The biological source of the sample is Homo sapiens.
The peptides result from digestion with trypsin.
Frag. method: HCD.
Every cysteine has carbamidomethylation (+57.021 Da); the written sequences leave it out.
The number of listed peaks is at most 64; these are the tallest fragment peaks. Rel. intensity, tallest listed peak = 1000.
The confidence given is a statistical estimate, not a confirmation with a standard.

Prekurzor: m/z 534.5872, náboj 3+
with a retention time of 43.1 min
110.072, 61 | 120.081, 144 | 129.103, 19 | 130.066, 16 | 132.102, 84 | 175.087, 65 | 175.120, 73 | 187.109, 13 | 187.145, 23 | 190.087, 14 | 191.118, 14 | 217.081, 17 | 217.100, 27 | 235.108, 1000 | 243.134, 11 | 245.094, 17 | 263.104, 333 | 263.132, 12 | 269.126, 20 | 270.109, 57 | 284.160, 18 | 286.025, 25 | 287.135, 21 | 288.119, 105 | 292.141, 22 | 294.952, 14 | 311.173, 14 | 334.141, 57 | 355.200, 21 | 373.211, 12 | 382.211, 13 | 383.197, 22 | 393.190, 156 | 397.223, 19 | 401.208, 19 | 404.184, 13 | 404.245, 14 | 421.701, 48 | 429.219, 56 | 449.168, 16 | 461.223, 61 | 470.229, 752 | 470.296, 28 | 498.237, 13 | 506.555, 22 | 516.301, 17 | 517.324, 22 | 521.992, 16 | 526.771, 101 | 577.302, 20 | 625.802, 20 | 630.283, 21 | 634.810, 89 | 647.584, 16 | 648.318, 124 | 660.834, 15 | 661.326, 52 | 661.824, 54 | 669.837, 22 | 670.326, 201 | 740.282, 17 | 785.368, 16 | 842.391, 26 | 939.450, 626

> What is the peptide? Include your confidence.
  DFAN(deam)TIPGHGGIMDR 99%

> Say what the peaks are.
  175.120 y1 +R
  648.318 y6
  785.368 y7 +H
  393.190 y7 2+
  842.391 y8 +G
  421.701 y8 2+
  939.450 y9 +P
  470.229 y9 2+
  526.771 y10 2+ +I
  577.302 y11 2+ +T
  634.810 y12 2+ +N(deam)
  670.326 y13 2+ +A
  263.104 b2 +DF
  334.141 b3 +A
  449.168 b4 +N(deam)
  461.223 y9-H2O 2+
  625.802 y12-H2O 2+
  661.326 y13-H2O 2+
  245.094 b2-H2O
  235.108 a2
  217.081 N(deam)T internal
  270.109 AN(deam)T-H2O internal
  288.119 AN(deam)T internal
  292.141 PGH internal
  110.072 H immonium
  120.081 F immonium
  661.824 y13-H2O 2+ isotope

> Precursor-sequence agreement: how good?
Taking 534.5841 as the calculated m/z, the error equals +5.8 ppm.